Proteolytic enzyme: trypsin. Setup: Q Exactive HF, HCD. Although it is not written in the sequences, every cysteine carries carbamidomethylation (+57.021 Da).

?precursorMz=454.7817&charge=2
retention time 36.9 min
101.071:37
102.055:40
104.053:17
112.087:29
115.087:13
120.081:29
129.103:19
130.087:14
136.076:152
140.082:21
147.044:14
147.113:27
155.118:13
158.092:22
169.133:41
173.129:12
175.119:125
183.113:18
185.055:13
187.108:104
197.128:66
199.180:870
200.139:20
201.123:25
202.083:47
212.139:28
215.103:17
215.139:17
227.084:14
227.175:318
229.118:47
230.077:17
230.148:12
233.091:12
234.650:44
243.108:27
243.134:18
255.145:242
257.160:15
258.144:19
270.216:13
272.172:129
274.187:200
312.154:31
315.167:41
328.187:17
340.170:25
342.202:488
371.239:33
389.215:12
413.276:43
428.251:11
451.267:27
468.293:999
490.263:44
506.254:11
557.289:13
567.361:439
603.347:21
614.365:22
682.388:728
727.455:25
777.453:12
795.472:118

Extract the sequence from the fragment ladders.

Taking the precursor at m/z 454.7817 with its charge of 2+, we get a neutral mass of 907.549 Da.

The y ions, taken from the C-terminus, build up from water plus a proton (19.018):
y1 175.119: +156.101 = R
y2 272.172: +97.053 = P
y3 371.239: +99.067 = V
y4 468.293: +97.054 = P
y5 567.361: +99.068 = V
y6 682.388: +115.027 = D
y7 795.472: +113.084 = L/I
Mass difference, last y ion to MH+: 113.08 = L/I

b series (read from the N-terminus; start 1.007, a proton):
b2 227.175: +226.168 = perhaps L/I + L/I
b3 342.202: +115.027 = D

Calculated mass 907.549 Da; matched peptide LLDVPVPR. Note that the steps do not separate L from I.

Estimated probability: 99%
Assigned peaks:
- 468.293: y4
- 199.180: a2
- 682.388: y6
- 342.202: b3
- 567.361: y5
- 227.175: b2
- 255.145: y2-NH3
- 272.172: y2
- 175.119: y1
- 795.472: y7
- 187.108: internal DV-CO
- 197.128: internal VP
- 229.118: internal LD
- 234.650: y4^2
- 169.133: internal VP-CO
- 371.239: y3
- 312.154: internal DVP
- 112.087: Imm-R-NH3
- 451.267: y4-NH3
- 201.123: internal LD-CO
- 158.092: y1-NH3
- 215.103: internal DV
- 328.187: internal LDV